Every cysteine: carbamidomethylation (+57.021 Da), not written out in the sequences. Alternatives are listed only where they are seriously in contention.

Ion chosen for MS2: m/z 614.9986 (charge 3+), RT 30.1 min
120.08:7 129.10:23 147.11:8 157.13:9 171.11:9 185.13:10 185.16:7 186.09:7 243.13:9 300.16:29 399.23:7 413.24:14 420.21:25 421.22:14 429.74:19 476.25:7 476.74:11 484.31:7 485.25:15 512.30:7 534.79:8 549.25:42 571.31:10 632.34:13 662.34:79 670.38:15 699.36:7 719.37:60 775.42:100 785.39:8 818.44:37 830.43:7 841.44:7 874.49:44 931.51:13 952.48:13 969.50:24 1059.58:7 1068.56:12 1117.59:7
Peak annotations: {"y1-H2O": 129.10, "y1": 147.11, "a2": 157.13, "b2": 185.13, "GQ internal": 186.09, "LE internal": 243.13, "y4": 420.21, "b8^2": 421.22, "b9-H2O^2": 476.25, "b9-NH3^2": 476.74, "b9^2": 485.25, "b10^2": 534.79, "y5": 549.25, "b5": 571.31, "y6": 662.34, "b6": 670.38, "y7": 775.42, "b8": 841.44, "y8": 874.49, "b9-NH3": 952.48, "b9": 969.50, "y10": 1059.58, "b10": 1068.56}
Call: IAKEEVNGQVLLESGEK
Assignment confidence: 99%
Alternatives: none close
Molecular formula: C79H135N21O29
Monoisotopic mass: 1841.9735 Da
Explained intensity: 66%
Measured neutral mass: 1841.974 Da
Order not shown by the fragments: I1-A2, K3-E5, S14-E16

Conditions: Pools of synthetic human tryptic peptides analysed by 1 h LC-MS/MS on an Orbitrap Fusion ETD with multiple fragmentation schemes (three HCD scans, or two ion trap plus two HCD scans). The sample: run type: standard. Peptides were fragmented with HCD. Material: synthetic peptides.